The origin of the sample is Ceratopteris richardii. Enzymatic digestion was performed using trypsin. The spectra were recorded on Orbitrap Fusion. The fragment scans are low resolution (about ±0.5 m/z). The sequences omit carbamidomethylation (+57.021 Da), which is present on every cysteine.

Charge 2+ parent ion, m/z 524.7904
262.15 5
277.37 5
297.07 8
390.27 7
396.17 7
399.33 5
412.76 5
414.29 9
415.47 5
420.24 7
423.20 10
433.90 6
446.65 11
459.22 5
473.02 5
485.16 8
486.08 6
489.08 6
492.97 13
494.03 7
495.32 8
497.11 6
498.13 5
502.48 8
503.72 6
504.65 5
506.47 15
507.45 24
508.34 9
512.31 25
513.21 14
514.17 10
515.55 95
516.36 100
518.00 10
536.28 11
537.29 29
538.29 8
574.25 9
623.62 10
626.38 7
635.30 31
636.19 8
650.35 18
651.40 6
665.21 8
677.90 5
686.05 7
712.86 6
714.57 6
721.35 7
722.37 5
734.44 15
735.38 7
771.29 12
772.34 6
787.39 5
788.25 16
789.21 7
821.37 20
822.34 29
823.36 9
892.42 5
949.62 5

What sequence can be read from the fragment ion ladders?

Precursor at m/z 524.7904 and 2+, hence neutral mass 1047.566 Da.

In the y series, reading runs from the C-terminus and begins at water plus a proton (19.018):
y? 423.20: +404.18 = a gap that this step does not resolve
y? 536.28: +113.08 = L/I
y? 635.30: +99.02 = V
y? 734.44: +99.14 = V
y? 821.37: +86.93 = S
y? 892.42: +71.05 = A
y? 949.62: +57.20 = G
Beyond the last y ion, up to the whole peptide (MH+): 98.95 = V

b series from the N-terminal end, starting value H+ (1.007):
b? 414.29: +413.28 = a gap that this step does not resolve
b? 626.38: +212.09 = maybe D + P, or L/I + V; order not shown
Last b ion to MH+ minus water: 404.18 = a gap that this step does not resolve

Together the steps give VGASVVL<404.18>, with each open stretch written as its mass. Read L as L or I.

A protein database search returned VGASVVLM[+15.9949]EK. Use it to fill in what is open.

The gap of 404.18 is M[+15.9949]EK, calculated 404.173.
Whole peptide: calculated 1047.563 Da, measured 1047.566.

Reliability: secure
Interpreted peaks: 297.07 (b4-H2O), 396.17 (b5-H2O), 414.29 (b5), 423.20 (y3), 446.65 (y8^2+), 495.32 (b6-H2O), 515.55 (precursor-H2O^2+), 536.28 (y4), 626.38 (b7), 635.30 (y5), 636.19 (y5 isotope), 734.44 (y6), 735.38 (y6 isotope), 821.37 (y7), 892.42 (y8), 949.62 (y9)